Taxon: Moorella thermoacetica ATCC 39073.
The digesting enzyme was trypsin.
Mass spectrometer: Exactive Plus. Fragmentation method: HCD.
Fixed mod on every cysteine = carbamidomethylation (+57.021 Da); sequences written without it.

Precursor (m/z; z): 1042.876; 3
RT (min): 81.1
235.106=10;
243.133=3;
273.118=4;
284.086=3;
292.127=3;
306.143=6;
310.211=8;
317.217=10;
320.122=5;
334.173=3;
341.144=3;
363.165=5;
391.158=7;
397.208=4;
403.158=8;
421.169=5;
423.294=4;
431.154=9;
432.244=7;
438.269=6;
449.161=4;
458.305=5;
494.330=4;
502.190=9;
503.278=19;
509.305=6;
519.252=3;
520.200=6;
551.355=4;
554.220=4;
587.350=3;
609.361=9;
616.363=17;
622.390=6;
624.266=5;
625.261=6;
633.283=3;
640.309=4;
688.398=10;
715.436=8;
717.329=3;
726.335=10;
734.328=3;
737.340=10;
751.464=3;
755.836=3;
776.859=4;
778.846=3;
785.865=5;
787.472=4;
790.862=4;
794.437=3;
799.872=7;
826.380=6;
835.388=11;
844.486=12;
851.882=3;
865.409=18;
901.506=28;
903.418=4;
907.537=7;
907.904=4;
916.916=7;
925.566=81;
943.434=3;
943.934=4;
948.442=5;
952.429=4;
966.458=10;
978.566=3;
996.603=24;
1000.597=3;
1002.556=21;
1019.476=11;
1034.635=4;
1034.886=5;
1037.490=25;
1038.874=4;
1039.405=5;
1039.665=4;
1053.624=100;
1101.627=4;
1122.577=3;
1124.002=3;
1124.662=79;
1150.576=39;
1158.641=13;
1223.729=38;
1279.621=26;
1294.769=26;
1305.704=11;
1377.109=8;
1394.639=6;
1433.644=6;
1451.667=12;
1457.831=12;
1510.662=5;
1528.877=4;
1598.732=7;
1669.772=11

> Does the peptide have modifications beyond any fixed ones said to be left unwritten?
Yes. Modification(s): deamidation on N13.

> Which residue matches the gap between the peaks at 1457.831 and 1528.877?
gap=71.046; residue=alanine (A); residue mass=71.037

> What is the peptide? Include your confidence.
SNAVDHLQTAIEN(+0.98)GFAYAVAGAPLVIADGLK
Match confidence: 99%

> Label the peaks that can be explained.
1053.624  y_11
925.566  y_9
1124.662  y_12
1150.576  b_11
1223.729  y_13
1279.621  b_12
1294.769  y_14
1037.490  b_10
996.603  y_10
503.278  y_5
865.409  b_8
616.363  y_6
1451.667  b_14
1457.831  y_15
835.388  b_16++
1019.476  b_10-H2O
1669.772  b_16
317.217  y_3
235.106  int. AY
966.458  b_9
726.335  b_14++
609.361  int. PLVIAD
310.211  int. PLV
715.436  y_7
391.158  int. N(+0.98)GFA
799.872  b_15++
432.244  y_4
916.916  b_17++
1598.732  b_15
826.380  b_16-H2O++
1394.639  b_13
306.143  int. AYA
1433.644  b_14-H2O
948.442  b_9-H2O
320.122  int. N(+0.98)GF
624.266  b_6
640.309  b_12++
952.429  b_18++
790.862  b_15-H2O++
423.294  int. PLVI
943.934  b_18-NH3++
1528.877  y_16
494.330  int. PLVIA
273.118  b_3
449.161  int. EN(+0.98)GF
519.252  b_10++
334.173  int. YAV
243.133  int. IE
943.434  b_18-H2O++
717.329  b_14-H2O++
1122.577  a_11

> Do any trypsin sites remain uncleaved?
None present.

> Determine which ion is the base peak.
Identity of m/z 1053.624: y_11 - the last 11 residues (GAPLVIADGLK), charge 1+.

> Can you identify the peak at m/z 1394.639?
The ion at m/z 1394.639 is b_13, corresponding to the first 13 residues (SNAVDHLQTAIEN), charge 1+.

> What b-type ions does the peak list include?
b3, b6, b8, b9, b10, b11, b12, b13, b14, b15, b16, b17 and b18.